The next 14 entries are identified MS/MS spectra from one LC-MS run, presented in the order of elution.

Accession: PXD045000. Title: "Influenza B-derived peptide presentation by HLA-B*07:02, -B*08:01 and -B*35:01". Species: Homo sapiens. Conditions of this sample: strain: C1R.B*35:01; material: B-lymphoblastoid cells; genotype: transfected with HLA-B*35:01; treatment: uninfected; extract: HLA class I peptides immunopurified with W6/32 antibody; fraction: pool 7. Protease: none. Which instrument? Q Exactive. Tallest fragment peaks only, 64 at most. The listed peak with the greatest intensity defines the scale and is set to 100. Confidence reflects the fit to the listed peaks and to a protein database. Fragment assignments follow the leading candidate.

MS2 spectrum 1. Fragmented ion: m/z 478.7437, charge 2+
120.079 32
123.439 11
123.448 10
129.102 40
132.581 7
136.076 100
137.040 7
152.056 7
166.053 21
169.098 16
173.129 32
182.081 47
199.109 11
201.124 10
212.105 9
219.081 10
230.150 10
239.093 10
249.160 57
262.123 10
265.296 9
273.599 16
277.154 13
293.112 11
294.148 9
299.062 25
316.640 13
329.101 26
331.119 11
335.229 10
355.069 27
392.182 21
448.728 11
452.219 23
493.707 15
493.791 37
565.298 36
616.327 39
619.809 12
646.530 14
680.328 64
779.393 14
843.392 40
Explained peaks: {"166.05": "y1", "294.15": "y2", "452.22": "y4", "565.30": "y5", "680.33": "y6", "843.39": "y7", "277.15": "b2", "392.18": "b3", "230.15": "y2-64", "616.33": "y6-64", "779.39": "y7-64", "249.16": "a2", "136.08": "immonium Y"}
Interpretation: IYDLGTKM(ox)
Estimated probability: 99%
Close rivals: none
Taxon: Homo sapiens

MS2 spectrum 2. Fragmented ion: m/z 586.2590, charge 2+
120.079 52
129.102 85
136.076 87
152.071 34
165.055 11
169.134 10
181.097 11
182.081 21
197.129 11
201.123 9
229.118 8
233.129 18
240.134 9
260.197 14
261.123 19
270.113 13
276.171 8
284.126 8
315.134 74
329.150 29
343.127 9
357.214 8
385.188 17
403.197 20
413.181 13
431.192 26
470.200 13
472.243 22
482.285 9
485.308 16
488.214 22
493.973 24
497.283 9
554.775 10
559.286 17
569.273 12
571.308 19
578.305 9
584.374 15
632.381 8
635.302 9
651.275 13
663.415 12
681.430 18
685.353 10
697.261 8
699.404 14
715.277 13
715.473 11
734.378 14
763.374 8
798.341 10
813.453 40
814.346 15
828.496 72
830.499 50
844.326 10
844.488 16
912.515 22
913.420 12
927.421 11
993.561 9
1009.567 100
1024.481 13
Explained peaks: {"182.08": "y1", "927.42": "y8", "1024.48": "y9", "715.28": "b7", "181.10": "b2-64", "651.28": "b7-64", "697.26": "b7-18", "798.34": "b8-64", "844.33": "b8-18", "120.08": "immonium F", "136.08": "immonium Y"}
Interpretation: M(ox)PGPSNDFKY
Estimated probability: 90%
Close rivals: none
Taxon: Homo sapiens
Probably co-isolated: YPVKEKVFY (2+), giving b2 261.12, y2 329.15, y5 685.35, y6 813.45, b7 844.49, y7 912.52, y8 1009.57

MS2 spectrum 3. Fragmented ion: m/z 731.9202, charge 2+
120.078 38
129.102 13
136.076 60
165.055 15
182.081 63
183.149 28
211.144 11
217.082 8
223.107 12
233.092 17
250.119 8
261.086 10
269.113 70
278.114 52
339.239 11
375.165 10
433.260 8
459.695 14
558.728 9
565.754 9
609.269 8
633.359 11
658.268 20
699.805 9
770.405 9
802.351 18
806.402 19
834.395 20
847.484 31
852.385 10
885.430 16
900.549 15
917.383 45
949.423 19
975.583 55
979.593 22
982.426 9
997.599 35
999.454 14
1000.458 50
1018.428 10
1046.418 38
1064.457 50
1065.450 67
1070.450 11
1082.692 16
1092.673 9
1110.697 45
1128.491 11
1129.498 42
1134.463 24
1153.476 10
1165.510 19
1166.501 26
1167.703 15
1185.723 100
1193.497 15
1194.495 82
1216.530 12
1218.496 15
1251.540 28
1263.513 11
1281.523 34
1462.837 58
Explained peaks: {"633.36": "y6", "847.48": "y8", "975.58": "y9", "1185.72": "y11", "278.11": "b2", "375.17": "b3", "1167.70": "y11-18", "261.09": "b2-17", "250.12": "a2", "339.24": "internal PIK", "136.08": "immonium Y"}
Interpretation: YNPIKTLKTNTIG
Estimated probability: 90%
Close rivals: none
Taxon: Homo sapiens

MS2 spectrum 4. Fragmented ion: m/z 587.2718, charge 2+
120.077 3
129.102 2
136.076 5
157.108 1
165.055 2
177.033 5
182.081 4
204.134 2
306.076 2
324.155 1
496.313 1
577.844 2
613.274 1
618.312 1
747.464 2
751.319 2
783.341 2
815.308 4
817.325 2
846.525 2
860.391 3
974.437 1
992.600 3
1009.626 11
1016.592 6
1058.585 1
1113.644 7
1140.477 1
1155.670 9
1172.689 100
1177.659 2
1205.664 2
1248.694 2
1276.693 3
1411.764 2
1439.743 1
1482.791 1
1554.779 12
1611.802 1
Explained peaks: {"182.08": "y1", "860.39": "y6", "974.44": "y7", "136.08": "immonium Y"}
Interpretation: QANPFYDRY
Estimated probability: 90%
Close rivals: none
Taxon: Homo sapiens

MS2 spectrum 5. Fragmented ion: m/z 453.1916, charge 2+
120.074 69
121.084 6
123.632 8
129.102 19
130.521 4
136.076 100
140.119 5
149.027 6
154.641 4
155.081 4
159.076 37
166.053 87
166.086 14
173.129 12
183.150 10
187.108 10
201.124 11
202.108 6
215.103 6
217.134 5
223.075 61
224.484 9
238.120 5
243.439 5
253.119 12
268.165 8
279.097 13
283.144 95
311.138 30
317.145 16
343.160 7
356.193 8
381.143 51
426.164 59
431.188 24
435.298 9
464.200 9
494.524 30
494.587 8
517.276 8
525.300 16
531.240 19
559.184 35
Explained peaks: {"166.05": "y1", "223.08": "y2", "381.14": "y4", "311.14": "b2", "426.16": "b3", "159.08": "y2-64", "317.15": "y4-64", "531.24": "y6-64", "283.14": "a2", "173.13": "internal VT-28", "187.11": "internal DV-28", "201.12": "internal VT", "215.10": "internal DV", "279.10": "internal YD", "136.08": "immonium Y"}
Interpretation: FYDVTGGM(ox)
Estimated probability: 98%
Close rivals: none
Taxon: Homo sapiens

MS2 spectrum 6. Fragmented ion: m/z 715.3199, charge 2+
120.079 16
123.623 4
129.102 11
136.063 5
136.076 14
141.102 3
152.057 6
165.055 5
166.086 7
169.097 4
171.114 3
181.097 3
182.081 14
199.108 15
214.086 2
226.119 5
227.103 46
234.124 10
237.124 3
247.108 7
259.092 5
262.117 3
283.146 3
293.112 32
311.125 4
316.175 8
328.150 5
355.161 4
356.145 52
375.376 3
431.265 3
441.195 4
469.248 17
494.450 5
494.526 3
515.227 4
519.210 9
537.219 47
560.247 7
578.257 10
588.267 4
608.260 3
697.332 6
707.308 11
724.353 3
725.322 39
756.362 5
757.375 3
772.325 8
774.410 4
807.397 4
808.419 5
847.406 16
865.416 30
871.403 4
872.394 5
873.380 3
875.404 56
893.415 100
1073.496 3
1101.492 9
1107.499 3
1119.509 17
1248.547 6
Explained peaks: {"182.08": "y1", "311.13": "y2", "537.22": "y4", "608.26": "y5", "578.26": "b5", "725.32": "b6", "893.42": "b8", "1119.51": "b10", "1248.55": "b11", "293.11": "y2-18", "519.21": "y4-18", "316.18": "b3-18", "560.25": "b5-18", "707.31": "b6-18", "875.40": "b8-18", "1101.49": "b10-18", "697.33": "a6", "865.42": "a8", "141.10": "internal PA-28", "169.10": "internal PA", "199.11": "internal PE-28", "227.10": "internal PE", "259.09": "internal EE", "356.15": "internal PEE", "441.20": "internal PVED", "588.27": "internal PVEDF", "120.08": "immonium F", "136.08": "immonium Y"}
Interpretation: HPVEDFPAPEEY
Estimated probability: 99%
Close rivals: none
Taxon: Homo sapiens

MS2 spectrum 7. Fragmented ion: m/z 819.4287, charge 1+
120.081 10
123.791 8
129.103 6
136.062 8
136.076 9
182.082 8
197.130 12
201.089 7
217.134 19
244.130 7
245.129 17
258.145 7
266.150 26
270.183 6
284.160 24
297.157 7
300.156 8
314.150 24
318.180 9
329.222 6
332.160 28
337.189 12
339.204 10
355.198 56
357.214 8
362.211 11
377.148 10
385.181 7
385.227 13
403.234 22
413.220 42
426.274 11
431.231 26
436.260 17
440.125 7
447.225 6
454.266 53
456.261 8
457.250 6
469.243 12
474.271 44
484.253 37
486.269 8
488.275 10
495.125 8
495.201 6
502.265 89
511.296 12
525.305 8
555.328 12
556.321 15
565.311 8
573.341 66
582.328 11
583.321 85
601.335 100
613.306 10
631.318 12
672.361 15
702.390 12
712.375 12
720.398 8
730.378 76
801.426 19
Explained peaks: {"488.28": "y5", "672.36": "y7", "245.13": "b2", "332.16": "b3", "431.23": "b4", "502.27": "b5", "601.34": "b6", "730.38": "b7", "201.09": "y2-18", "300.16": "y3-18", "413.22": "b4-18", "484.25": "b5-18", "583.32": "b6-18", "712.38": "b7-18", "217.13": "a2", "403.23": "a4", "474.27": "a5", "573.34": "a6", "258.15": "internal SVA", "266.15": "internal PSV-18", "270.18": "internal VAV", "284.16": "internal PSV", "355.20": "internal PSVA", "357.21": "internal SVAV", "454.27": "internal PSVAV", "120.08": "immonium F"}
Interpretation: FPSVAVEA
Estimated probability: 99%
Close rivals: none
Taxon: Homo sapiens

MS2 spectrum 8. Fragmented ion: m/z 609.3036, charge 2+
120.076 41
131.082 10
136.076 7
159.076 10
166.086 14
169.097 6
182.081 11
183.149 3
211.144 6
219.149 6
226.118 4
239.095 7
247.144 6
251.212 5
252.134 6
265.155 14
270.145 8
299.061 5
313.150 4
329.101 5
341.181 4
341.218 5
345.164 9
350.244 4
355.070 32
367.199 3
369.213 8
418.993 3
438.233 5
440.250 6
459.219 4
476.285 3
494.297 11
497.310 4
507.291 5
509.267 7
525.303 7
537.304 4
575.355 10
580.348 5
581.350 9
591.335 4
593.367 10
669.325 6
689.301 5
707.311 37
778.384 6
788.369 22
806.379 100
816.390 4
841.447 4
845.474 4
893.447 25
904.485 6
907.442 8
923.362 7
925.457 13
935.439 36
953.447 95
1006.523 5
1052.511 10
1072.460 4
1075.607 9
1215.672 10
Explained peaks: {"166.09": "y1", "265.16": "y2", "707.31": "b6", "806.38": "b7", "953.45": "b8", "1052.51": "b9", "247.14": "y2-18", "345.16": "b3-18", "689.30": "b6-18", "788.37": "b7-18", "935.44": "b8-18", "778.38": "a7", "925.46": "a8", "226.12": "internal PQ"}
Interpretation: HPQQSEVFVF
Estimated probability: 90%
Close rivals: none
Taxon: Homo sapiens

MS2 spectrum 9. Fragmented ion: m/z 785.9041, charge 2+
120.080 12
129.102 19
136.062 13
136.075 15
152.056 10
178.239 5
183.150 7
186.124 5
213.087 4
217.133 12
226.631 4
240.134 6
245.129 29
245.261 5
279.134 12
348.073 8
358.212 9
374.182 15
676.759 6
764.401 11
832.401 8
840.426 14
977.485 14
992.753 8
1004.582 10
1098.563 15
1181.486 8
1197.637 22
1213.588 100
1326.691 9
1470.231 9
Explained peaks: {"374.18": "y3", "832.40": "y8", "1213.59": "y12", "1326.69": "y13", "245.13": "b2", "358.21": "b3", "1098.56": "b11", "1197.64": "b12", "217.13": "a2", "120.08": "immonium F"}
Interpretation: FPLPGVQSSGQVHAF
Estimated probability: 90%
Close rivals: none
Taxon: Homo sapiens

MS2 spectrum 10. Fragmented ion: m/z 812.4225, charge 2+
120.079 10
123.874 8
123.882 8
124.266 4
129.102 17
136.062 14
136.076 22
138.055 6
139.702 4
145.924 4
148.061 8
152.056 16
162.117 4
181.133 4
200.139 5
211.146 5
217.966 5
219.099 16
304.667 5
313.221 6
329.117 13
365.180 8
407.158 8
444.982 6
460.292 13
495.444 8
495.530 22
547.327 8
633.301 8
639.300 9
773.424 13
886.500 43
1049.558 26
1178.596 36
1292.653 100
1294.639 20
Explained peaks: {"148.06": "y1", "219.10": "y2", "200.14": "b2", "313.22": "b3", "460.29": "b4", "547.33": "b5", "773.42": "b7", "886.50": "b8", "1049.56": "b9", "1178.60": "b10", "1292.65": "b11", "407.16": "internal YEN", "120.08": "immonium F", "136.08": "immonium Y"}
Interpretation: KAIFSPELYENIAE
Estimated probability: 99%
Close rivals: none
Taxon: Homo sapiens

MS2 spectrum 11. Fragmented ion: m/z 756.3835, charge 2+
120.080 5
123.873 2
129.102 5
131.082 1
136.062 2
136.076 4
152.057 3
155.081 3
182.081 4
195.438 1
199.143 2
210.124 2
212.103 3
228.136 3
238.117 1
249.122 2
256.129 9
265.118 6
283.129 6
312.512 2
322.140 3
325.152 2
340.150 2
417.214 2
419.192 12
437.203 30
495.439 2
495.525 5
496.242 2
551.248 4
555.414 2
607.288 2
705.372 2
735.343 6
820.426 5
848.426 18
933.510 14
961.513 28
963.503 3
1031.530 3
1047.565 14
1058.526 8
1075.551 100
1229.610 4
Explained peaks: {"182.08": "y1", "283.13": "y2", "340.15": "y3", "437.20": "y4", "551.25": "y5", "607.29": "b5", "735.34": "b6", "848.43": "b7", "961.51": "b8", "1075.55": "b9", "1229.61": "b11", "265.12": "y2-18", "322.14": "y3-18", "419.19": "y4-18", "1058.53": "b9-17", "820.43": "a7", "933.51": "a8", "1047.57": "a9", "155.08": "internal PG", "212.10": "internal NP", "228.14": "internal LN", "238.12": "internal PGT-18", "256.13": "internal PGT", "120.08": "immonium F", "136.08": "immonium Y"}
Interpretation: DRTSFQLLNPGTY
Estimated probability: 99%
Close rivals: none
Taxon: Homo sapiens

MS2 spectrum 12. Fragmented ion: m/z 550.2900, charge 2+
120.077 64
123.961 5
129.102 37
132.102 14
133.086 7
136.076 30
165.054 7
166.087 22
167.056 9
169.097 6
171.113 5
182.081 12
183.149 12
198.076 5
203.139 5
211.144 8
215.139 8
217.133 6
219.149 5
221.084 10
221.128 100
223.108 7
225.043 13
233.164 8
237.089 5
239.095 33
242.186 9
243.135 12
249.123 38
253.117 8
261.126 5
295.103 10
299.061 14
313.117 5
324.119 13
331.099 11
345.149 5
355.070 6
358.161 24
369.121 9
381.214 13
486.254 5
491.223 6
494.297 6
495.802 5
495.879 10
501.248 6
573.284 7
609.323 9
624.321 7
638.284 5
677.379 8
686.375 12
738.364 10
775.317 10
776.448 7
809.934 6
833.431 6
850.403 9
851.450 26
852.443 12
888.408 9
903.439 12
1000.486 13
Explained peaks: {"166.09": "y1", "253.12": "y2", "381.21": "y3", "494.30": "y4", "609.32": "y5", "738.36": "y6", "851.45": "y7", "249.12": "b2", "833.43": "y7-18", "221.13": "a2", "358.16": "internal LED", "486.25": "internal EDLK"}
Interpretation: TFLEDLKSF
Estimated probability: 99%
Close rivals: none
Taxon: Homo sapiens

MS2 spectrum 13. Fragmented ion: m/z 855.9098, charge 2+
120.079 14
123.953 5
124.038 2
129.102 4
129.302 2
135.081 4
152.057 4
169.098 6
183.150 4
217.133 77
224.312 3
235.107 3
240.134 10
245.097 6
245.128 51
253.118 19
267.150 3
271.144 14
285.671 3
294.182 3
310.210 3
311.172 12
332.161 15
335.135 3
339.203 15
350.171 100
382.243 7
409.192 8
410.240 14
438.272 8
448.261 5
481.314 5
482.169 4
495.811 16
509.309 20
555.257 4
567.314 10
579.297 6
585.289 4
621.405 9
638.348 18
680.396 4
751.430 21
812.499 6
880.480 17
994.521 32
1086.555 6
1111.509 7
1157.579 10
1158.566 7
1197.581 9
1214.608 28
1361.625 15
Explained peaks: {"253.12": "y2", "350.17": "y3", "169.10": "b2", "240.13": "b3", "311.17": "b4", "410.24": "b5", "509.31": "b6", "638.35": "b7", "751.43": "b8", "880.48": "b9", "994.52": "b10", "1157.58": "b11", "1214.61": "b12", "1361.63": "b13", "235.11": "y2-18", "332.16": "y3-18", "1197.58": "b12-17", "382.24": "a5", "481.31": "a6", "217.13": "internal PF-28", "245.10": "internal M(ox)P", "245.13": "internal PF", "335.14": "internal NYG", "339.20": "internal PAAV", "438.27": "internal PAAVV", "482.17": "internal NYGM(ox)", "567.31": "internal PAAVVE", "120.08": "immonium F"}
Interpretation: APAAVVELENYGM(ox)PFS
Estimated probability: 99%
Close rivals: none
Taxon: Homo sapiens

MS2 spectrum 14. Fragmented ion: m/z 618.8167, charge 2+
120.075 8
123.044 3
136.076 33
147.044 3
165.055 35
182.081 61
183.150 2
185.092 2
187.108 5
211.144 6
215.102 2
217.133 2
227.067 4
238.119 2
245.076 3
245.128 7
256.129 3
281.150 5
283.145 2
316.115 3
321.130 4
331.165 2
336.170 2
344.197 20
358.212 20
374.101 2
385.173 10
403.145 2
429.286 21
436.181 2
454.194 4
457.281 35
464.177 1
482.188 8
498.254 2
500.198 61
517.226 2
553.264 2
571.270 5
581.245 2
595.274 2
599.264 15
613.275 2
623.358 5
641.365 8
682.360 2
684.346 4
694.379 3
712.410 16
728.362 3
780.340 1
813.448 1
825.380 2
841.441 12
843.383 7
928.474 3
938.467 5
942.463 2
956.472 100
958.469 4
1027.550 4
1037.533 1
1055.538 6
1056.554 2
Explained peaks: {"182.08": "y1", "281.15": "y2", "780.34": "y7", "211.14": "b2", "358.21": "b3", "457.28": "b4", "641.37": "b6", "841.44": "b8", "956.47": "b9", "1055.54": "b10", "623.36": "b6-18", "938.47": "b9-18", "1037.53": "b10-18", "183.15": "a2", "429.29": "a4", "813.45": "a8", "928.47": "a9", "1027.55": "a10", "185.09": "internal PS", "187.11": "internal DV-28", "215.10": "internal DV", "217.13": "internal PF-28", "227.07": "internal ED-18", "238.12": "internal PSA-18", "245.08": "internal ED", "245.13": "internal PF", "256.13": "internal PSA", "316.12": "internal AED", "344.20": "internal PFV", "385.17": "internal PSAE", "403.15": "internal SAED", "500.20": "internal PSAED", "599.26": "internal PSAEDV", "136.08": "immonium Y"}
Interpretation: LPFVPSAEDVY
Estimated probability: 98%
Close rivals: none
Taxon: Homo sapiens